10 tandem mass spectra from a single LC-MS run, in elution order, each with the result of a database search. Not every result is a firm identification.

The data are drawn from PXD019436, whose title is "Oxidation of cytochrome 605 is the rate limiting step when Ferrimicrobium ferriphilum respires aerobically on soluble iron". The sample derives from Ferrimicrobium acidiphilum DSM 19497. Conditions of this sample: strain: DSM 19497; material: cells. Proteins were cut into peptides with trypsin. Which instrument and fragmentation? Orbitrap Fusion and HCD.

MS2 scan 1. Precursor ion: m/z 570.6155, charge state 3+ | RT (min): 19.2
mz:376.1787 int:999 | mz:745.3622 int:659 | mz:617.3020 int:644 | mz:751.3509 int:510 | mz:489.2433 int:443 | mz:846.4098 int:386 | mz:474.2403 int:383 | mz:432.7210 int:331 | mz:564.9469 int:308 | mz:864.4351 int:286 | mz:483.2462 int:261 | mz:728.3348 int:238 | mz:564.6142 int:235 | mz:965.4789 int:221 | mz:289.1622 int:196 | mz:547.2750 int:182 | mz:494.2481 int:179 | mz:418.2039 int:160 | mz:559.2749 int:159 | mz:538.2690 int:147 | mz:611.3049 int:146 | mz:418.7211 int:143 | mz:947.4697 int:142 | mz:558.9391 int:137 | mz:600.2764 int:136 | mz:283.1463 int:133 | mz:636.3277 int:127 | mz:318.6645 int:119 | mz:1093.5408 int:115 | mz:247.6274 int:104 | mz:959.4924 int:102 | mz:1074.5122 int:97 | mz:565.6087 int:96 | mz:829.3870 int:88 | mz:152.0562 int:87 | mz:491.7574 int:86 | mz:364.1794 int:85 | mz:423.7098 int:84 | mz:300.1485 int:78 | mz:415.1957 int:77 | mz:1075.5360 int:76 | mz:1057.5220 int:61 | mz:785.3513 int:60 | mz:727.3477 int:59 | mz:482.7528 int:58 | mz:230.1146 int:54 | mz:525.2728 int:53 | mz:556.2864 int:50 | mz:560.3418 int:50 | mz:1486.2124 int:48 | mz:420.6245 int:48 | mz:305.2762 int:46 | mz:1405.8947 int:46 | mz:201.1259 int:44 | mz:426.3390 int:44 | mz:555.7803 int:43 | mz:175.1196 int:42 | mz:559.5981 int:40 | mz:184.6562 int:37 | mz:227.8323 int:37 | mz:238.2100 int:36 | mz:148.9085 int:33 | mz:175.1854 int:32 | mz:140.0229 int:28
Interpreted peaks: 175.1196: y1, 230.1146: internal TQ, 247.6274: b4^2+, 283.1463: b5^2+, 289.1622: y2, 300.1485: y5-18^2+, 318.6645: b6^2+, 364.1794: y6-18^2+, 376.1787: b7^2+, 415.1957: y7-17^2+, 418.2039: y3, 423.7098: y7^2+, 432.7210: b8^2+, 474.2403: b9-18^2+, 483.2462: b9^2+, 489.2433: y4, 494.2481: b4, 538.2690: b10-18^2+, 547.2750: b10^2+, 564.6142: p-18^3+, 564.9469: p-17^3+, 600.2764: y5-17, 611.3049: b11^2+, 617.3020: y5, 636.3277: b6, 727.3477: y6-18, 728.3348: y6-17, 745.3622: y6, 751.3509: b7, 829.3870: y7-17, 846.4098: y7, 864.4351: b8, 947.4697: b9-18, 959.4924: y8, 965.4789: b9, 1074.5122: y9, 1075.5360: b10-18, 1093.5408: b10
Possible sequences: {"AREHAAN(+0.98)LTQQAENR": "confident, 99%"}
Theoretical neutral mass: 1708.8241 Da | Bond coverage: 11 of 14 | Observed mass: 1708.825 Da

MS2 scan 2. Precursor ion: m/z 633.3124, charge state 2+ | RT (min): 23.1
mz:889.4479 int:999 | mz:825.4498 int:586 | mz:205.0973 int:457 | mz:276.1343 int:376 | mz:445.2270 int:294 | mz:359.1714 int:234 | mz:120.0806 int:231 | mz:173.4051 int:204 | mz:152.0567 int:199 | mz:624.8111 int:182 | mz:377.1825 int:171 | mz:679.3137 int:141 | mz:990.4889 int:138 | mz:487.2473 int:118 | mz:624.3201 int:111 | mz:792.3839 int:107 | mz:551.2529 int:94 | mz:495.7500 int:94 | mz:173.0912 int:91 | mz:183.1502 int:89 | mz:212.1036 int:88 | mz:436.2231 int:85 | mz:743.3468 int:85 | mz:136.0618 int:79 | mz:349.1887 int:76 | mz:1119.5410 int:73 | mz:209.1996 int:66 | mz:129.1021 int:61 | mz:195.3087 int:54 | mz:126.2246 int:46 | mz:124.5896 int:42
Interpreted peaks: 120.0806: F immonium, 129.1021: y1-18, 173.0912: internal AT, 205.0973: b2, 276.1343: b3, 349.1887: a4, 359.1714: b4-18, 377.1825: b4, 436.2231: y4, 445.2270: y8^2+, 495.7500: y9^2+, 551.2529: y5, 679.3137: y6, 825.4498: y8-64, 889.4479: y8, 990.4889: y9
Possible sequences: {"FGATPIQN(+0.98)M(+15.99)AAK": "fairly confident, 90%", "FGATPIQ(+0.98)NM(+15.99)AAK": "doubtful, 5%"}
Theoretical neutral mass: 1264.6122 Da | Bond coverage: 6 of 11 | Observed mass: 1264.610 Da

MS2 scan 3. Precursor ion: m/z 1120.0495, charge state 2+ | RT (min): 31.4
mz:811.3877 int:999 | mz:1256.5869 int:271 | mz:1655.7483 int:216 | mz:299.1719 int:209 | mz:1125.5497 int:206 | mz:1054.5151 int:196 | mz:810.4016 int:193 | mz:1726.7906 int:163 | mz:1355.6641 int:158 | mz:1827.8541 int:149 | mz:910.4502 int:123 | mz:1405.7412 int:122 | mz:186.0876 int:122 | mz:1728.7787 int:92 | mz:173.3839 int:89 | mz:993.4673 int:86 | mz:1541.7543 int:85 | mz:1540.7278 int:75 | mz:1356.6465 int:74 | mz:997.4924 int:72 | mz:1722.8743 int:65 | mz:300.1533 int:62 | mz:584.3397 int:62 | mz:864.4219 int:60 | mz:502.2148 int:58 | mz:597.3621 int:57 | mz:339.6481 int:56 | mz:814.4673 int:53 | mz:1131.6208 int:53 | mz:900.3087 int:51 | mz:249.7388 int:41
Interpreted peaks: 186.0876: b2, 299.1719: b3, 502.2148: internal PSTSQ(+0.98), 584.3397: b6, 811.3877: y7, 910.4502: y8, 997.4924: y9, 1054.5151: y10, 1125.5497: y11, 1256.5869: y12, 1355.6641: y13, 1540.7278: y15, 1655.7483: y16, 1726.7906: y17, 1827.8541: y18
Possible sequences: {"GQILTAN(+0.98)GQVMAGSVPSTSQ(+0.98)YK": "fairly confident, 95%"}
Theoretical neutral mass: 2238.0838 Da | Bond coverage: 13 of 21 | Observed mass: 2238.084 Da

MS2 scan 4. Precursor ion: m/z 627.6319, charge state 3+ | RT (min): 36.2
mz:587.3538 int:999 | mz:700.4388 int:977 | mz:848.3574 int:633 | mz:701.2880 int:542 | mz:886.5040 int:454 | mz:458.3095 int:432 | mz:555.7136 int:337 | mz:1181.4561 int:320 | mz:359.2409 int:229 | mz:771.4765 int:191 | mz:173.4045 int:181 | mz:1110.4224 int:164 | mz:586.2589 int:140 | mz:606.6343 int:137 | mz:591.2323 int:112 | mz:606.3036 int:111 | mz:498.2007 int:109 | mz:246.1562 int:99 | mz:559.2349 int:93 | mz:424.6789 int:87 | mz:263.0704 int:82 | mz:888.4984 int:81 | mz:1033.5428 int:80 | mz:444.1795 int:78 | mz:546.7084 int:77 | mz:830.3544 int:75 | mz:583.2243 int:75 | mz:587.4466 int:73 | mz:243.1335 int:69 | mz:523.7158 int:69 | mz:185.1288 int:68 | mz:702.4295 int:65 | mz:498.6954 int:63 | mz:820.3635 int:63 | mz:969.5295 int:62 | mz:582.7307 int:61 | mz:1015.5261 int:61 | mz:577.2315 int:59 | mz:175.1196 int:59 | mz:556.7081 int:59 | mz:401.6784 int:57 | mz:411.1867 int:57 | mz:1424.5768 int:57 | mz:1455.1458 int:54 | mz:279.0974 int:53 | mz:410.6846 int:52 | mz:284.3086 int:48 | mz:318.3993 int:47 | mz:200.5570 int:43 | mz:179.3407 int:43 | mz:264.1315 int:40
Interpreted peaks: 175.1196: y1, 185.1288: internal AL, 243.1335: internal LE, 246.1562: y2, 263.0704: internal M(+15.99)D, 359.2409: y3, 424.6789: b7^2+, 458.3095: y4, 498.2007: b8^2+, 546.7084: b9-18^2+, 555.7136: b9^2+, 586.2589: b5, 587.3538: y5, 591.2323: b10^2+, 606.3036: p-64^3+, 606.6343: p-64^3+ iso1, 700.4388: y6, 701.2880: b6, 771.4765: y7, 820.3635: a7, 848.3574: b7, 886.5040: y8, 1015.5261: y9-18, 1033.5428: y9, 1110.4224: b9, 1181.4561: b10
Possible sequences: {"ARDNQ(+0.98)DFM(+15.99)DALEVIAR": "tentative, 55%", "ARDN(+0.98)QDFM(+15.99)DALEVIAR": "tentative, 45%"}
Observed mass: 1879.874 Da

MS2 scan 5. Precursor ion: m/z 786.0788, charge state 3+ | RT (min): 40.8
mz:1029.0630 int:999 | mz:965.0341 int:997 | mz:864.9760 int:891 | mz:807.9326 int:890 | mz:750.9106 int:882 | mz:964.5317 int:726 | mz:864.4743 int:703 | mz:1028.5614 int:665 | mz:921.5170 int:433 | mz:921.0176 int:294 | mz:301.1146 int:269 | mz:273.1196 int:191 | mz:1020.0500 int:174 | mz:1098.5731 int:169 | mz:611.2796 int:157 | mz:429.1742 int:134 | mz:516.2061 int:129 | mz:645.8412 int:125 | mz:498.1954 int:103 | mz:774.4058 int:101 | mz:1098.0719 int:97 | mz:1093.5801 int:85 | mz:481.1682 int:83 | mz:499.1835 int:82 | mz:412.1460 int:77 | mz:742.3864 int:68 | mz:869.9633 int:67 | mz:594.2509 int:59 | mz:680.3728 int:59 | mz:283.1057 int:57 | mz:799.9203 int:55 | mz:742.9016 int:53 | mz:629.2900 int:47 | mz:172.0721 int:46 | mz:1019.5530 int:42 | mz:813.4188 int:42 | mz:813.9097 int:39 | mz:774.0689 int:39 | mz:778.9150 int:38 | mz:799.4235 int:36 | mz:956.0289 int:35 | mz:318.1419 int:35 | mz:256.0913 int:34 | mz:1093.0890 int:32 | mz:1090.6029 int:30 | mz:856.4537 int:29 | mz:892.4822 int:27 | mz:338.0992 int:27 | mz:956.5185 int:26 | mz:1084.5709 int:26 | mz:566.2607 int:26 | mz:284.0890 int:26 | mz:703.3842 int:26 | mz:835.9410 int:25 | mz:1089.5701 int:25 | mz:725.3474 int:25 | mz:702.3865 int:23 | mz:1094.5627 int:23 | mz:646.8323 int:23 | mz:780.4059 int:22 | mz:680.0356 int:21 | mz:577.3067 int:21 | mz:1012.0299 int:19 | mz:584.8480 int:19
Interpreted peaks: 172.0721: b1, 273.1196: a2, 283.1057: b2-18, 284.0890: b2-17, 301.1146: b2, 412.1460: b3-17, 429.1742: b3, 498.1954: b4-18, 499.1835: b4-17, 516.2061: b4, 577.3067: y5, 611.2796: b5-18, 629.2900: b5, 645.8412: y11^2+, 702.3865: y12^2+, 725.3474: b6-17, 750.9106: y13^2+, 780.4059: p-17^3+, 799.4235: y14-17^2+, 799.9203: y14-17^2+ iso1, 807.9326: y14^2+, 864.4743: y15^2+, 864.9760: y15^2+ iso1, 921.0176: y16^2+, 921.5170: y16^2+ iso1, 964.5317: y17^2+, 965.0341: y17^2+ iso1, 1019.5530: y18-18^2+, 1020.0500: y18-17^2+, 1028.5614: y18^2+, 1029.0630: y18^2+ iso1, 1084.5709: y19-17^2+, 1093.0890: y19^2+
Possible sequences: {"(+57.02)-NEQSLLNPIGINC(+57.02)IRPFGTR": "leaning, 80%", "other": "doubtful, 20%"}
Observed mass: 2355.215 Da

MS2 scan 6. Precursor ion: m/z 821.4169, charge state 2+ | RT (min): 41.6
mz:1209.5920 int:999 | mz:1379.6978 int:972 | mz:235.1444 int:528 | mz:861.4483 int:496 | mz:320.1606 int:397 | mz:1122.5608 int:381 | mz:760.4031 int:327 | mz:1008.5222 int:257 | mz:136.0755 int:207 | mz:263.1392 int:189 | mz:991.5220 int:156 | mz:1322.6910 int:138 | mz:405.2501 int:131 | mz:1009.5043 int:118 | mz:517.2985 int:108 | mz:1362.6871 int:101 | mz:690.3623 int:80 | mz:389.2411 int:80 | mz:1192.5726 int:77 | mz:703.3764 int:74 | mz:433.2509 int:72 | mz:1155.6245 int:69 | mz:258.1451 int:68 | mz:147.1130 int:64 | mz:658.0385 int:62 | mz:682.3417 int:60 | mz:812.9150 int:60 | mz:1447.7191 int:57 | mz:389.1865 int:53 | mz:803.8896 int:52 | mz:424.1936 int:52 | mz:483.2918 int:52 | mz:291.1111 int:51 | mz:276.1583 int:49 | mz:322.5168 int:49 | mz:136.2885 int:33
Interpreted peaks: 136.0755: Y immonium, 147.1130: y1, 235.1444: a2, 258.1451: y2-18, 263.1392: b2, 276.1583: y2, 320.1606: b3, 389.2411: y3, 405.2501: a4, 433.2509: b4, 517.2985: y4, 690.3623: y12^2+, 703.3764: y5, 760.4031: y6, 812.9150: p-17^2+, 861.4483: y7, 1008.5222: y8, 1122.5608: y9, 1192.5726: y10-17, 1209.5920: y10, 1322.6910: y11, 1362.6871: y12-17, 1379.6978: y12
Possible sequences: {"YVGLSNFTGWQLQ(+0.98)K": "confident, 98%"}
Theoretical neutral mass: 1640.8199 Da | Bond coverage: 12 of 13 | Observed mass: 1640.819 Da

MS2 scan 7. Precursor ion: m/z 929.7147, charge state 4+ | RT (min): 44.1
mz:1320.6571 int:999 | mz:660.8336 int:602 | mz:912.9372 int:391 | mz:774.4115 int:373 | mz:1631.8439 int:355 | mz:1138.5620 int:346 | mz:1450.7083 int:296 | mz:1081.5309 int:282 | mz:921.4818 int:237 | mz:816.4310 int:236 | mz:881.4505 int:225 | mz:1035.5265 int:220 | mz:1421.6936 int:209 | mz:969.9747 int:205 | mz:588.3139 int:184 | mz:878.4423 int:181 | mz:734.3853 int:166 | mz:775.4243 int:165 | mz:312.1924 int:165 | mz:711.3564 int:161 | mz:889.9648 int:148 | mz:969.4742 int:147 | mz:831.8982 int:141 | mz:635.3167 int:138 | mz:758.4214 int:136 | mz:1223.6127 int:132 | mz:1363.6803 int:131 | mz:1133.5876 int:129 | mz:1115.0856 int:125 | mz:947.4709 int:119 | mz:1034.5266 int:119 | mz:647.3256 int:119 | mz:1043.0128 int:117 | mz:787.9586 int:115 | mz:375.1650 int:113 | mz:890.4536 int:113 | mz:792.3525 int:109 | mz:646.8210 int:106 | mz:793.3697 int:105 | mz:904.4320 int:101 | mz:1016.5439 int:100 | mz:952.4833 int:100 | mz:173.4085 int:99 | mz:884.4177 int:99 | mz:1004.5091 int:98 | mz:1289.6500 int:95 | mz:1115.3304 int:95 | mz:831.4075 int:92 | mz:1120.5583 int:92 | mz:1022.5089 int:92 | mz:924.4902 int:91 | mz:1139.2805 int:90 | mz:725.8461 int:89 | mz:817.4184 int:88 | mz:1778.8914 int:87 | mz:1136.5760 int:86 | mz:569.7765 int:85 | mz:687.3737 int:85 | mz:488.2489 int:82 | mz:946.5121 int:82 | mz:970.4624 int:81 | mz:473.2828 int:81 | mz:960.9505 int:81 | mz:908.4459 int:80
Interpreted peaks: no assignments
Possible sequences: unidentified
Observed mass: 3714.830 Da

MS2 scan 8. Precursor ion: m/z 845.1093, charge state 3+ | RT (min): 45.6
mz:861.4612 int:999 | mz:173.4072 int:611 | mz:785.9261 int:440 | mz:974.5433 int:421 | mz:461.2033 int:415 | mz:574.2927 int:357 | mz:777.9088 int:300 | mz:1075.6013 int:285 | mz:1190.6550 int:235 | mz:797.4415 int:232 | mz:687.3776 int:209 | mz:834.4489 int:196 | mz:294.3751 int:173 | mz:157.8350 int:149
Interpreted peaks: 461.2033: b3, 574.2927: b4, 687.3776: b5, 785.9261: y15^2+, 834.4489: b6, 861.4612: y8, 974.5433: y9, 1075.6013: y10
Possible sequences: {"IW(+31.99)ELLFEPVNANTLGLM(+15.99)AQAVR": "tentative, 40%", "other": "tentative, 60%"}
Observed mass: 2532.306 Da

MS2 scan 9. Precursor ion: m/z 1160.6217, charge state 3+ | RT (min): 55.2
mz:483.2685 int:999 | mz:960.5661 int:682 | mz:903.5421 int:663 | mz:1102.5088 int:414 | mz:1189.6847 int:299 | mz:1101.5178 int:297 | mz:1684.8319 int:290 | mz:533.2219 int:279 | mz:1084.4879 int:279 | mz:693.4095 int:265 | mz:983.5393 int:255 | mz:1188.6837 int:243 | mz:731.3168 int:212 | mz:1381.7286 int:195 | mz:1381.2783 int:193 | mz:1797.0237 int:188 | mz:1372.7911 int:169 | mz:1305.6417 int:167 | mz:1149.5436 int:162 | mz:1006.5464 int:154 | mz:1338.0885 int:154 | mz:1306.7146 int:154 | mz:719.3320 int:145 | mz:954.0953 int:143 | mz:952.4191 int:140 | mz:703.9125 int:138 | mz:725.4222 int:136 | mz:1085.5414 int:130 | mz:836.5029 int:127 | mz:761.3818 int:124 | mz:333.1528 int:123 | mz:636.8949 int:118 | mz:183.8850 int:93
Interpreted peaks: 483.2685: y5, 693.4095: y7, 719.3320: b7, 903.5421: y9, 960.5661: y10, 1084.4879: b11-17, 1101.5178: b11, 1188.6837: y12, 1189.6847: y12 iso1, 1372.7911: y14, 1381.2783: y28^2+, 1797.0237: y18
Possible sequences: {"GDFQIGTPEGVPLGSDIPVN(+0.98)LAIN(+0.98)LGPLPLPPGGR": "doubtful, 25%", "GDFQIGTPEGVPLGSDIPVNLAIN(+0.98)LGPLPLPPGGR with an M+1 precursor": "doubtful, 20%", "GDFQ(+0.98)IGTPEGVPLGSDIPVNLAIN(+0.98)LGPLPLPPGGR": "doubtful, 15%", "other": "tentative, 40%"}
Observed mass: 3478.843 Da

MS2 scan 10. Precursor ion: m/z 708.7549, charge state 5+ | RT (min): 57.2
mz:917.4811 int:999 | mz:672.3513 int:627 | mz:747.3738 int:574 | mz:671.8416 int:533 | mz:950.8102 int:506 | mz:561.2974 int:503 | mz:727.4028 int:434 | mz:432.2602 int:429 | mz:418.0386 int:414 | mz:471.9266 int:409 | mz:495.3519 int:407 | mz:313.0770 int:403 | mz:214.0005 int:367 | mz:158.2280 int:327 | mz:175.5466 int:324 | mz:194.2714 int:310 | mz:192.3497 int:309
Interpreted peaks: 432.2602: y4, 561.2974: y5, 671.8416: y12^2+, 747.3738: y6, 917.4811: y8
Possible sequences: {"LFNMVETTILDGTQWAVFEPNDVGLWEGVTR with an M+2 precursor": "tentative, 60%", "other": "tentative, 40%"}
Observed mass: 3538.738 Da (M+2 peak)